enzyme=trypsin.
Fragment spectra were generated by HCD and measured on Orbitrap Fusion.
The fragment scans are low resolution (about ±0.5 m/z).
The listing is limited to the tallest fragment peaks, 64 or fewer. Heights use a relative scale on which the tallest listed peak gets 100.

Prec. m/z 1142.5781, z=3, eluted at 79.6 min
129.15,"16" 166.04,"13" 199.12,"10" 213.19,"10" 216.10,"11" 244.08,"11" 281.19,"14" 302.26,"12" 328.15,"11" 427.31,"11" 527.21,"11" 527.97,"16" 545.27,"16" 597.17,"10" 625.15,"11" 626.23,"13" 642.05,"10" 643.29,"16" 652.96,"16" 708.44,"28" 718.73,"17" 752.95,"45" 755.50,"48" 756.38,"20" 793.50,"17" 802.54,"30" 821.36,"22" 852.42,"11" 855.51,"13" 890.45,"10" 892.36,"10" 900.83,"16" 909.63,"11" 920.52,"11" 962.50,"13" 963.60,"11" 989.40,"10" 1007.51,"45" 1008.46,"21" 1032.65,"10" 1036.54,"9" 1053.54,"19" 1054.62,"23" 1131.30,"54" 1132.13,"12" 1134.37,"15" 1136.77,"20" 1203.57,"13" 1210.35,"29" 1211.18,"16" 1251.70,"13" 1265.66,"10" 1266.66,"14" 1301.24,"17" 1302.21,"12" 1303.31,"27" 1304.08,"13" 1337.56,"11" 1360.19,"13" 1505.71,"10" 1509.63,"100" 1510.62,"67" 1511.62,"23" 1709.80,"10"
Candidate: KTAEDYLGEPVTEAVITVPAYFNDAQRQATK
Posterior probability: 0.90
Elemental formula: C152H237N39O51
Intensity explained: 52%
Bonds covered: 10 of 30
Neutral mass: 3424.712 Da
Ions assigned: 1509.63 -> y13; 1510.62 -> y13 13C; 755.50 -> y13^2; 1007.51 -> b9 or b19^2; 752.95 -> b14^2; 802.54 -> y7 or b15^2; 1210.35 -> y22^2; 708.44 -> b6; 1303.31 -> y24^2; 821.36 -> b7; 1136.77 -> p-H2O^3; 793.50 -> b15-H2O^2 or a7; 545.27 -> b5; 129.15 -> y1-H2O; 652.96 -> b12^2; 855.51 -> y15^2; 1203.57 -> b11; 1360.19 -> y25^2; 302.26 -> y5^2 or y3-NH3; 527.21 -> b5-H2O; 909.63 -> b17^2; 213.19 -> b2-NH3; 989.40 -> b9-H2O; 1709.80 -> y15